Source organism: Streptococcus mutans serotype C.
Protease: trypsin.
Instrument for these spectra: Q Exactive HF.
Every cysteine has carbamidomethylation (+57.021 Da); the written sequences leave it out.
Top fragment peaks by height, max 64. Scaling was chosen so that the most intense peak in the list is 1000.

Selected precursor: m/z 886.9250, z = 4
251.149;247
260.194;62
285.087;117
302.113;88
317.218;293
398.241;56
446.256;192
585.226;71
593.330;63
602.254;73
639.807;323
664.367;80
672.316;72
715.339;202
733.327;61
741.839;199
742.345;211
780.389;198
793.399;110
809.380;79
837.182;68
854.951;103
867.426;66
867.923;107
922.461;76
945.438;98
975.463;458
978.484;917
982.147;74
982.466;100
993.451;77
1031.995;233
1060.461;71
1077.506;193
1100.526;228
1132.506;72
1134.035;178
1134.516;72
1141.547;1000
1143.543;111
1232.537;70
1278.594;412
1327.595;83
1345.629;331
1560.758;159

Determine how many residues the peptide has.
Number of residues: 32.

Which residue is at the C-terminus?
Lysine [K].

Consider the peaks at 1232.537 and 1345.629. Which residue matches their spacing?
For a gap of 113.092, the match is leucine or isoleucine (L/I), with residue mass 113.084.

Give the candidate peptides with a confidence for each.
WDDGKLTEDATLHISESSPALHYGQEAFEGLK, near certain

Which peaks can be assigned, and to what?
251.149 (internal LH), 260.194 (y2+), 302.113 (b2+), 317.218 (y3+), 446.256 (y4+), 585.226 (b5-NH3+), 593.330 (y5+), 602.254 (b5+), 639.807 (y11++), 664.367 (y6+), 715.339 (b6+), 733.327 (b13-NH3++), 741.839 (b13++), 742.345 (b13++ isotope), 780.389 (y14++), 793.399 (y7+), 867.426 (y16++), 867.923 (y16++ isotope), 945.438 (b8+), 975.463 (y18++), 978.484 (y9+), 993.451 (b18++), 1031.995 (y19++), 1060.461 (b9+), 1077.506 (b20++), 1100.526 (y20++), 1134.035 (b21++), 1141.547 (y10+), 1232.537 (b11+), 1278.594 (y11+), 1327.595 (b12-H2O+), 1345.629 (b12+)

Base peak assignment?
The ion y10+ gives the peak at m/z 1141.547; it corresponds to the last 10 residues (YGQEAFEGLK), charge 1+.

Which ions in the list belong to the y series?
y2, y3, y4, y5, y6, y7, y9, y10, y11, y14, y16, y18, y19 and y20.

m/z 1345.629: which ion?
m/z 1345.629, ion b12+, the first 12 residues (WDDGKLTEDATL), charge 1+.

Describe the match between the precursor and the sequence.
The computed m/z is 886.9271; the error is therefore -2.4 ppm.